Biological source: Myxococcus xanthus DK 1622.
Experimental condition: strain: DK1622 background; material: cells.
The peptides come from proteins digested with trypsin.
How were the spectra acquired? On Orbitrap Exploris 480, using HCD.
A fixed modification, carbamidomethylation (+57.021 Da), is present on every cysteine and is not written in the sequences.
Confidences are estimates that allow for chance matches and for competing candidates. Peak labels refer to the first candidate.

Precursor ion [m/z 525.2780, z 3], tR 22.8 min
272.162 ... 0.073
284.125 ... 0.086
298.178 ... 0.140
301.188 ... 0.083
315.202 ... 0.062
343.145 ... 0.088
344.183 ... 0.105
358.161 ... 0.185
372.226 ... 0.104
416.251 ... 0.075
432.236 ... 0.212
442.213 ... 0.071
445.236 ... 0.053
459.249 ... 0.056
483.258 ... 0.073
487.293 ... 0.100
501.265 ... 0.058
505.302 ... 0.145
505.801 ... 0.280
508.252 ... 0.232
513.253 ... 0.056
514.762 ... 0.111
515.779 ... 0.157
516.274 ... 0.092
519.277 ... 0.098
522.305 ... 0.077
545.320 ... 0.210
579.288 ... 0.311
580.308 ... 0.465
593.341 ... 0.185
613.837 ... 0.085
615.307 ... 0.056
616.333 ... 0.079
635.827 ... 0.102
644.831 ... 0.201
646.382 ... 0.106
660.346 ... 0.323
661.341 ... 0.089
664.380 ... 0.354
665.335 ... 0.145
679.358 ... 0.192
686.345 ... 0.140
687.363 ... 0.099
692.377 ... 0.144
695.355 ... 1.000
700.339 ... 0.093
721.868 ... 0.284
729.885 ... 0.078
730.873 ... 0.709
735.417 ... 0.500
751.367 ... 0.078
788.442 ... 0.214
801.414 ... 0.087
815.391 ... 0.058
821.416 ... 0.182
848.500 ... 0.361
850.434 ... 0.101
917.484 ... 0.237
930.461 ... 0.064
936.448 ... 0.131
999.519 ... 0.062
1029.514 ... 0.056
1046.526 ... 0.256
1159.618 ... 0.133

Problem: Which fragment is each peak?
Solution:
- y3, 432.24
- y4, 545.32
- y5, 660.35
- y6, 788.44
- y7, 917.48
- y7++, 459.25
- y8, 1046.53
- y9, 1159.62
- y9++, 580.31
- y10++, 644.83
- y11++, 695.36
- y12++, 730.87
- b9, 1029.51
- y8-H2O++, 514.76
- y10-H2O++, 635.83
- y11-H2O++, 686.35
- y12-H2O++, 721.87
- prec-H2O+++, 519.28
- internal TEL, 344.18

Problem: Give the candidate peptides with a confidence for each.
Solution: LATELEEKDIAWR
Reliability: 99%
Probably mixed in: GAMTVALEGGAEATKAP, 3+, precursor 525.27. Ions: y3 315.20, y4 416.25, y6 616.33, y9 801.41